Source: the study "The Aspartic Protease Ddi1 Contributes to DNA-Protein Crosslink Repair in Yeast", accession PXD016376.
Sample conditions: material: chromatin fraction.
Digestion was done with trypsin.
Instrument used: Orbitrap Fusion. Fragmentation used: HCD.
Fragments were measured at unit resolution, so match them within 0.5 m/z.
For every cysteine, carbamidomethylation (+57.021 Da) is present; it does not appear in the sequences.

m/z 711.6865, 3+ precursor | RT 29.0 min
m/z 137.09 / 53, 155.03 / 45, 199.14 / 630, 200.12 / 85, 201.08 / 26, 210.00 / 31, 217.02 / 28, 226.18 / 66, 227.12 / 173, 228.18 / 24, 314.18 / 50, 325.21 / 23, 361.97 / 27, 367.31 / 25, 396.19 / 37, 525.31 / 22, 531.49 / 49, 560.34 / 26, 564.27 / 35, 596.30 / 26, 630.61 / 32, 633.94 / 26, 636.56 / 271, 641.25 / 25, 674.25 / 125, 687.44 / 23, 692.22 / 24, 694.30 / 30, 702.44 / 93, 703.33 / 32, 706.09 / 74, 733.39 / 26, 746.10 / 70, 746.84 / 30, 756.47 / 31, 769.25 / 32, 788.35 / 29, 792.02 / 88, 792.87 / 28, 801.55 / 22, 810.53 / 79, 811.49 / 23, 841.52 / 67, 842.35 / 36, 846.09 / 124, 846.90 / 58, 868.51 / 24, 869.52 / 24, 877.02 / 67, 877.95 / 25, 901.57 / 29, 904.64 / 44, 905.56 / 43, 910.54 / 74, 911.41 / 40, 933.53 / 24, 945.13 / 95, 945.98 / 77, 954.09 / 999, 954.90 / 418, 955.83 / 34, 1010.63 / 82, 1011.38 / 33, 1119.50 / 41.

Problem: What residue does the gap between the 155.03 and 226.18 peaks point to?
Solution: The interval measures 71.15 and matches alanine (A), residue mass 71.04.

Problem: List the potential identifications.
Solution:
1. LISEAESHFSQGNHAEAVAK[Label:13C(6)15N(2)] | 99%

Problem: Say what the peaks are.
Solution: y18++ at 954.09, a2 at 199.14, y18+++ or b18+++ at 636.56, b2 at 227.12, y19+++ at 674.25, y16++ at 846.09, y18-H2O++ at 945.13, y13++ at 702.44, y19++ at 1010.63, y15++ at 810.53, y17++ at 910.54, y2 at 226.18, y1-H2O at 137.09, b3 at 314.18, y1 at 155.03, y11 at 1119.50, y4 at 396.19, y6 at 596.30, y7 at 733.39, y11++ at 560.34, y12++ at 633.94, b16++ at 869.52, y3 at 325.21, y5 at 525.31

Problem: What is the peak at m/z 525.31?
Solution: Assignment for m/z 525.31: y5, i.e. the last 5 residues (EAVAK), charge 1+.

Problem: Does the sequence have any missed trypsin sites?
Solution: No.

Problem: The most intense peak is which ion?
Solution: You are looking at y18++ at m/z 954.09, which corresponds to the last 18 residues (SEAESHFSQGNHAEAVAK), charge 2+.